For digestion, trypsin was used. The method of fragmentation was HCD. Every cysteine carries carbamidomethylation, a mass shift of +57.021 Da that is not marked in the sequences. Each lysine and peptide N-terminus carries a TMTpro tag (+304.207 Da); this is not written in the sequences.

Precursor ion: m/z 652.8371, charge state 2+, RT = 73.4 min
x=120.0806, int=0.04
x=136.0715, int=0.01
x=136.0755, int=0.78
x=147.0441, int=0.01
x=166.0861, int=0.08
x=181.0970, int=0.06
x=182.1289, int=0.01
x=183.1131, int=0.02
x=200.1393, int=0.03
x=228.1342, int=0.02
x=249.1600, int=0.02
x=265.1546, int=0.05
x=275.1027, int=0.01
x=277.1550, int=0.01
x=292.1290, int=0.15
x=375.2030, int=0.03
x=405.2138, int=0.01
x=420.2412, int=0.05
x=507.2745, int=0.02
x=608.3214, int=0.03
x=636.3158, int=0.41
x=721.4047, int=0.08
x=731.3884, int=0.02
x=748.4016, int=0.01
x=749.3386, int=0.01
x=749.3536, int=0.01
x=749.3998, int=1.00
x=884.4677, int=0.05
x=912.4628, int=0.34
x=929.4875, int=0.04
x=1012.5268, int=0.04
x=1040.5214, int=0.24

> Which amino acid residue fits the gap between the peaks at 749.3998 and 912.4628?
The two peaks differ by 163.0630; this matches tyrosine (Y), residue mass 163.0633.

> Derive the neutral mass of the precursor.
1303.660 Da [(m/z − 1.00728) × 2].

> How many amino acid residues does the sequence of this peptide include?
8 residues in total.

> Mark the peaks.
166.0861 y1+ +F, 265.1546 y2+ +V, 420.2412 b1+ +D, 507.2745 b2+ +S, 636.3158 b3+ +E, 749.3998 b4+ +L, 912.4628 b5+ +Y, 1040.5214 b6+ +Q, 375.2030 y3-H2O+, 731.3884 b4-H2O+, 608.3214 a3+, 721.4047 a4+, 884.4677 a5+, 1012.5268 a6+, 200.1393 internal-QV-CO, 228.1342 internal-QV, 249.1600 internal-LY-CO, 277.1550 internal-LY, 292.1290 internal-YQ, 405.2138 internal-LYQ, 120.0806 immonium F, 136.0755 immonium Y

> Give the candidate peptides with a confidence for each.
DSELYQVF
Certainty: almost certain
Close rivals: none close

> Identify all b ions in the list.
b1, b2, b3, b4, b5 and b6.